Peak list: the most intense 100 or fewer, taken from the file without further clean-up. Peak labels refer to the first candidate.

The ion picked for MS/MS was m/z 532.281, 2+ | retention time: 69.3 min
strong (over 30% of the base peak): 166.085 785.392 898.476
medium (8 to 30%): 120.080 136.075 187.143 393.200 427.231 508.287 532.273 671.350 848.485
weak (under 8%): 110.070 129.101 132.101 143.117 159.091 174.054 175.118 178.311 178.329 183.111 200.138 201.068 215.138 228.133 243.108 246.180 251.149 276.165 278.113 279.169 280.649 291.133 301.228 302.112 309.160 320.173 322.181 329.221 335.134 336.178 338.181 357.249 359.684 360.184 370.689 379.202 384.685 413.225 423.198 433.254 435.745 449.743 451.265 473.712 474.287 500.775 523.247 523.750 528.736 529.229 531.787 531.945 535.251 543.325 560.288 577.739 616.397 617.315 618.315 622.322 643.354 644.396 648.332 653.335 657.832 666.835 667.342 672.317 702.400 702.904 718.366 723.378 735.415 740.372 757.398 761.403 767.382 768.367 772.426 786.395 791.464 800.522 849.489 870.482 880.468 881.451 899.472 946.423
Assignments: 166.085 [y1] | 279.169 [y2] | 251.149 [b2] | 338.181 [b3] | 451.265 [b4] | 508.287 [b5] | 671.350 [b6] | 336.178 [b6(2+)] | 785.392 [b7] | 393.200 [b7(2+)] | 898.476 [b8] | 449.743 [b8(2+)] | 320.173 [b3-H2O] | 433.254 [b4-H2O] | 653.335 [b6-H2O] | 767.382 [b7-H2O] | 768.367 [b7-NH3] | 384.685 [b7-NH3(2+)] | 880.468 [b8-H2O] | 881.451 [b8-NH3] | 643.354 [a6] | 757.398 [a7] | 870.482 [a8] | 200.138 [int. NI-CO] | 228.133 [int. NI] | 278.113 [int. YN] | 335.134 [int. GYN] | 110.070 [H immonium] | 120.080 [F immonium] | 136.075 [Y immonium] | 786.395 [b7 M+1] | 899.472 [b8 M+1]
Peptide matches:
#1 LHSLGYNIF	almost certain, 99%
Formula: C51H74N12O13; Calculated monoisotopic mass: 1062.5498 Da; Backbone bonds with an ion: 7 of 8; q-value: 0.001; Specificity: one end was not made by the enzyme; Order taken from the database: L1-H2

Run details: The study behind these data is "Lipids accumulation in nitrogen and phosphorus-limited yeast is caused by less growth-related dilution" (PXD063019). The study's record names Yarrowia lipolytica and Rhodotorula toruloides. Recorded for this sample: strain: IFO0880; material: cells; method: label-free data-dependent acquisition, Orbitrap Fusion Lumos. Protease used: trypsin. Ion dissociation was performed by HCD.